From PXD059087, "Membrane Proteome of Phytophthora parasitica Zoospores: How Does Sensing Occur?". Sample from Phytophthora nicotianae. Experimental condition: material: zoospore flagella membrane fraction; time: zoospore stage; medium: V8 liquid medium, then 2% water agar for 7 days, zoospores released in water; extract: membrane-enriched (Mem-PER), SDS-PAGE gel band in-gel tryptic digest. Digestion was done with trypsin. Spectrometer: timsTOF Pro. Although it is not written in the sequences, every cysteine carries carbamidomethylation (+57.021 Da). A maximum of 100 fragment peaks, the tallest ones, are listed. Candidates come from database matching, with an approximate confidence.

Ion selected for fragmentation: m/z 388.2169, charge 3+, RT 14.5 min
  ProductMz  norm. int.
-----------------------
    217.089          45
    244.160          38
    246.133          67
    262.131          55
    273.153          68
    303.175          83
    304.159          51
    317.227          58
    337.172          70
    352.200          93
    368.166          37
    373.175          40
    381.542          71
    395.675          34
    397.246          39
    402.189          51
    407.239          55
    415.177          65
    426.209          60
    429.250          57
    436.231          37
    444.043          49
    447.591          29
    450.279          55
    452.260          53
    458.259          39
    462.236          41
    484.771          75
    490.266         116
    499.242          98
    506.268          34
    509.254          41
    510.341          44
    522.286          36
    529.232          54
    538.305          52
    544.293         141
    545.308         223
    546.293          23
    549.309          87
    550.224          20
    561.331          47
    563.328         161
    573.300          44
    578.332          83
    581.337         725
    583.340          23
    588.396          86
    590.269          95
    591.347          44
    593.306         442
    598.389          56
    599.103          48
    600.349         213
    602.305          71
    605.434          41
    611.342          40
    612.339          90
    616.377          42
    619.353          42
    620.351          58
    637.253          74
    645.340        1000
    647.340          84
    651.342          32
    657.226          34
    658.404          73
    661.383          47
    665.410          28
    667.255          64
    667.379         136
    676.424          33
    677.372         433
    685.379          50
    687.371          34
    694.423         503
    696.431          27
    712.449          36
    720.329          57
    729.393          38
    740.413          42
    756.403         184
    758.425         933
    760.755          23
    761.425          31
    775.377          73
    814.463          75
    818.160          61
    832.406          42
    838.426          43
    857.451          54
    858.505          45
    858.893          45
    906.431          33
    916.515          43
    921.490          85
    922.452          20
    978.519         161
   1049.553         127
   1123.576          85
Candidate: IAGYITHLM(+15.99)K
P(correct): 0.99
Modified residues: oxidation on M9; Calculated monoisotopic mass: 1161.6216 Da; Share of listed intensity explained: 34%; Cleavages seen: 7 of 9; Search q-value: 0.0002; Order taken from the database: L8-K10
Annotation: y3+ (407.24) | y4+ (544.29) | y5+ (645.34) | y6+ (758.43) | y7+ (921.49) | y8+ (978.52) | y9+ (1049.55) | b6+ (619.35) | b7+ (756.40) | y6-CH4SO+ (694.42) | y6-H2O+ (740.41) | int(ITH) (352.20)